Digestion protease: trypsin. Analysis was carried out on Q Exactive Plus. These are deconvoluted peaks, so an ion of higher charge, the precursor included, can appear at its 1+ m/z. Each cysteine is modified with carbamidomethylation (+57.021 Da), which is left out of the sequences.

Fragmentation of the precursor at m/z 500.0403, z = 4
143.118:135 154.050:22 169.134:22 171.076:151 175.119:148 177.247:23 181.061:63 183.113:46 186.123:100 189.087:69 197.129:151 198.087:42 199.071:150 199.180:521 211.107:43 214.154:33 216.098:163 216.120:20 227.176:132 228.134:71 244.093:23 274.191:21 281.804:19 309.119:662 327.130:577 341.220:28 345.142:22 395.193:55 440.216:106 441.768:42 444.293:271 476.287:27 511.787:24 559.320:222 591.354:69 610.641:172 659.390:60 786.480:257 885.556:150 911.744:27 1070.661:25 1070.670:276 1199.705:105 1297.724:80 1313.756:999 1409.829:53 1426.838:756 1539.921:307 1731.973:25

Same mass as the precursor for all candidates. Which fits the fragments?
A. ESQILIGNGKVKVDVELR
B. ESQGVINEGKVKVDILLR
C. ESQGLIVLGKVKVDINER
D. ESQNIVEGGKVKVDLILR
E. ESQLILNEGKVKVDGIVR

Option E. Counting the matched b and y ions gives 6 for A, 2 for B, 2 for C, 2 for D and 13 for E.

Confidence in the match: 0.99
Labelled peaks: 175.119 y1, 274.191 y2, 444.293 y4, 559.320 y5, 786.480 y7, 885.556 y8, 1070.670 y10, 1199.705 y11, 1313.756 y12, 1426.838 y13, 476.287 y13+++, 1539.921 y14, 345.142 b3, 591.354 y11-H2O++, 199.071 b2-H2O, 327.130 b3-H2O, 440.216 b4-H2O, 189.087 a2, 186.123 internal GK, 198.087 internal SQ-H2O, 199.180 internal LI-CO, 216.098 internal SQ, 227.176 internal LI, 228.134 internal LN, 244.093 internal NE, 341.220 internal ILN